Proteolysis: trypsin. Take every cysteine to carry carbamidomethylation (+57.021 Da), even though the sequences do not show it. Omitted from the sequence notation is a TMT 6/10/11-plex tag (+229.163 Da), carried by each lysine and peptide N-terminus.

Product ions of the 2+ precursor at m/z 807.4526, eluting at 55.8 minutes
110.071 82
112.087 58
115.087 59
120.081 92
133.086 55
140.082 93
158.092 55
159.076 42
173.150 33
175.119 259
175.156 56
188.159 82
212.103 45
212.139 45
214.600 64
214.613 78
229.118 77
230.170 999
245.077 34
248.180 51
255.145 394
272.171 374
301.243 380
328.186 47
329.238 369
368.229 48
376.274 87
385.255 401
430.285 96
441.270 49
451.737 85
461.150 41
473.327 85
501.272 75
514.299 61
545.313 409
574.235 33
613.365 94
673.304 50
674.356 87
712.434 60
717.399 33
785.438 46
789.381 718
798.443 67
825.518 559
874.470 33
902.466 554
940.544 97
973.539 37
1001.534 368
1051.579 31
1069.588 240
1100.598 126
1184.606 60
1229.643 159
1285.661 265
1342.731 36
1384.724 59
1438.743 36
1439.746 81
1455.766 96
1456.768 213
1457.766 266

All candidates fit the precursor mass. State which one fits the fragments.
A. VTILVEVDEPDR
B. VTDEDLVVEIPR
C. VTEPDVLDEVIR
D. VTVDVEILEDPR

Choose B, VTDEDLVVEIPR. In terms of matched b and y ions, the counts are 5 for A, 21 for B, 5 for C and 7 for D.

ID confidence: near certain, 99%
Peak annotations:
m/z 112.09: imm R-NH3
m/z 158.09: y1-NH3
m/z 175.12: y1
m/z 229.12: int(DL)
m/z 230.17: intact tag
m/z 245.08: int(DE)
m/z 255.15: y2-NH3
m/z 272.17: y2
m/z 301.24: a1
m/z 328.19: int(DLV)
m/z 329.24: b1
m/z 368.23: y3-NH3
m/z 385.26: y3
m/z 430.29: b2
m/z 441.27: int(LVVE)
m/z 461.15: int(TDED)
m/z 514.30: y4
m/z 545.31: b3
m/z 613.37: y5
m/z 674.36: b4
m/z 712.43: y6
m/z 789.38: b5
m/z 798.44: precursor-H2O²⁺
m/z 825.52: y7
m/z 874.47: a6
m/z 902.47: b6
m/z 940.54: y8
m/z 973.54: a7
m/z 1001.53: b7
m/z 1051.58: y9-H2O
m/z 1069.59: y9
m/z 1100.60: b8
m/z 1184.61: y10
m/z 1229.64: b9
m/z 1285.66: y11
m/z 1342.73: b10